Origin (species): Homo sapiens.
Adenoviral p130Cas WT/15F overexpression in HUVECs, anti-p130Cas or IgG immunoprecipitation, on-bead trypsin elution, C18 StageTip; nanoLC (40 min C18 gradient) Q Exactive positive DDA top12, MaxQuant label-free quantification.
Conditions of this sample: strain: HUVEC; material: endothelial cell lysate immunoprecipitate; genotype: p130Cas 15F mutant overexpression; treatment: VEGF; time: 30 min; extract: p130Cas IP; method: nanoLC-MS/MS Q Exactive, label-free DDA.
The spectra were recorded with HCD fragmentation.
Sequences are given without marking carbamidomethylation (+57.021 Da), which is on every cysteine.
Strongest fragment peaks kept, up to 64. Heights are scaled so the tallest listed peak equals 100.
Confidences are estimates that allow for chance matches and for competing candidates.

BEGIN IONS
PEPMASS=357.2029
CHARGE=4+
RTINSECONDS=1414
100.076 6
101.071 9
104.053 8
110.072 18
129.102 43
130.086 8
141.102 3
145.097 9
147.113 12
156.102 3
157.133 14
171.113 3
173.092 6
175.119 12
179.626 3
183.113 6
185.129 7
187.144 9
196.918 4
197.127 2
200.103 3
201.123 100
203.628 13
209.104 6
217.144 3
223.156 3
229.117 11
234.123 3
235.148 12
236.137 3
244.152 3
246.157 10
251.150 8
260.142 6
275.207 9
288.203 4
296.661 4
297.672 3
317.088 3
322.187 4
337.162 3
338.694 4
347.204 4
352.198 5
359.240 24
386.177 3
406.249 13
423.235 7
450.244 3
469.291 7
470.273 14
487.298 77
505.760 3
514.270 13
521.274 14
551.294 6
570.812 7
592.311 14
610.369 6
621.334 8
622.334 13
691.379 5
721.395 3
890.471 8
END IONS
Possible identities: {"IATLHAQVADMKK": 0.99}
Molecular formula: C62H108N18O18S | Monoisotopic mass: 1424.7810 Da | Error: +1.1 ppm | Matched intensity: 38% | Source protein: Myosin-9 (MYH9, P35579) | Neutral mass: 1424.782 Da | Order not fixed by the main ion series: I1-A2, A6-Q7
Matched peaks:
immonium Q	101.071
immonium M	104.053
immonium H	110.072
y1-H2O	129.102
y1-NH3	130.086
y1	147.113
a2	157.133
b2	185.129
y3++	203.628
y2	275.207
y5++	296.661
internal-LHA	322.187
internal-HAQ	337.162
internal-TLH	352.198
y3	406.249
internal-ATLH	423.235
internal-LHAQ	450.244
y9-NH3++	505.760
y9++	514.270
y4	521.274
y10++	570.812
y5	592.311
y11++	621.334
y6	691.379
y8	890.471